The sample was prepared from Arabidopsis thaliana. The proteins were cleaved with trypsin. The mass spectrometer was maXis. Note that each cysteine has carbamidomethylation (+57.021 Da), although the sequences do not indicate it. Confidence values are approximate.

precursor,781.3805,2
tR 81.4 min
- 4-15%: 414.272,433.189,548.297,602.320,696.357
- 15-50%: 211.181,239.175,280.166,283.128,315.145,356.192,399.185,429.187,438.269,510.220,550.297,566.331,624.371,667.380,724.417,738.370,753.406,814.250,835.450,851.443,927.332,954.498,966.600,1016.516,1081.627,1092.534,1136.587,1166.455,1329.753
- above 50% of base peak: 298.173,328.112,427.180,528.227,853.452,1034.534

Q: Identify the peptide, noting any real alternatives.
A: DDPVTPLLNQWTY
Confidence: 0.99

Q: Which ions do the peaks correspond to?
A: {"internal PVT-18": 280.166, "y2": 283.128, "internal PVT": 298.173, "internal QW": 315.145, "b3": 328.112, "internal LNQ": 356.192, "a4": 399.185, "b4": 427.180, "internal NQW": 429.187, "internal PLLN": 438.269, "b5-18": 510.220, "b5": 528.227, "internal PLLNQ": 566.331, "b7": 738.370, "b8": 851.443, "y8-18": 1016.516, "y8": 1034.534}

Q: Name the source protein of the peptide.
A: Vacuolar protein sorting-associated protein 45 homolog (VPS45, O49048), residues 229 to 241.

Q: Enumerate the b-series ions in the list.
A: b3, b4, b5, b7 and b8.

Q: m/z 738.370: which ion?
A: Identity of m/z 738.370: b7 - the first 7 residues (DDPVTPL), charge 1+.